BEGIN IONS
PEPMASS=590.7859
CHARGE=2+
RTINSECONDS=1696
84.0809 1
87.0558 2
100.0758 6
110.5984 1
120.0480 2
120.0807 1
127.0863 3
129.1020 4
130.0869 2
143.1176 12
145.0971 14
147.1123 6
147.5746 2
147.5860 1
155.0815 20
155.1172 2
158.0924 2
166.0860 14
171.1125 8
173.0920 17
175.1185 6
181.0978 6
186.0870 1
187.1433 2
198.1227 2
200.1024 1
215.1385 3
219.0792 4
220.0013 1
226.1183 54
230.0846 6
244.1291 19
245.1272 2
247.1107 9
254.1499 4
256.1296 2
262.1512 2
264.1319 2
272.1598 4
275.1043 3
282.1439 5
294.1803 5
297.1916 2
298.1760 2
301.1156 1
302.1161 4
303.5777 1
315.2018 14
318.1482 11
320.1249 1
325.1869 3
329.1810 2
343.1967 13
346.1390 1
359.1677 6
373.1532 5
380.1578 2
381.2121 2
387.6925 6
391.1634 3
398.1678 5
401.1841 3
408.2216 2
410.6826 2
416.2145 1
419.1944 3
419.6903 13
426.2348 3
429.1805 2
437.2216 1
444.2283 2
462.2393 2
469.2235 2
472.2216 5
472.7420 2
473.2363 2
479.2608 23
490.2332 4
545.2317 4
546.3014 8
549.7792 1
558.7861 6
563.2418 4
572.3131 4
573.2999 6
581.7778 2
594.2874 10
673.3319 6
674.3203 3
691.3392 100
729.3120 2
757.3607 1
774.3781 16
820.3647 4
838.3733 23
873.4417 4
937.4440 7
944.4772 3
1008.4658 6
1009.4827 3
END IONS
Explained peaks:
147.11 y1
294.18 y2
479.26 y4
594.29 y5
691.34 y6
838.37 y7
419.69 y7(2+)
937.44 y8
469.22 y8(2+)
173.09 b2
244.13 b3
343.20 b4
490.23 b5
129.10 y1-H2O
130.09 y1-NH3
673.33 y6-H2O
774.38 y7-CH4SO
820.36 y7-H2O
387.69 y7-CH4SO(2+)
410.68 y7-H2O(2+)
873.44 y8-CH4SO
944.48 y9-CH4SO
155.08 b2-H2O
226.12 b3-H2O
325.19 b4-H2O
426.23 b5-CH4SO
472.22 b5-H2O
145.10 a2
315.20 a4
462.24 a5
558.79 p-CH4SO(2+)
581.78 p-H2O(2+)
143.12 int(AV-CO)
158.09 int(GQ-CO)
171.11 int(AV)
186.09 int(GQ)
247.11 int(VM[Oxidation])
254.15 int(TAV-H2O)
272.16 int(TAV)
301.12 int(DGQ)
318.15 int(AVM[Oxidation])
398.17 int(PDGQ)
419.19 int(TAVM[Oxidation])
545.23 int(PDGQF)
84.08 Imm-K-NH3
120.08 Imm-F
Best candidate: ATAVM[Oxidation]PDGQFK, probability 99%
Formula: C51H81N13O17S; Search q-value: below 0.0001

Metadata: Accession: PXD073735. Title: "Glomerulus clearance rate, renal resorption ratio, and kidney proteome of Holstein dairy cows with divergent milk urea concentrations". organism=Bos taurus. The sample: strain: German Holstein; material: kidney cortex and medulla; medium: total mixed ration, 15% crude protein. Protease: trypsin. Measurements were performed with Q Exactive HF as the instrument.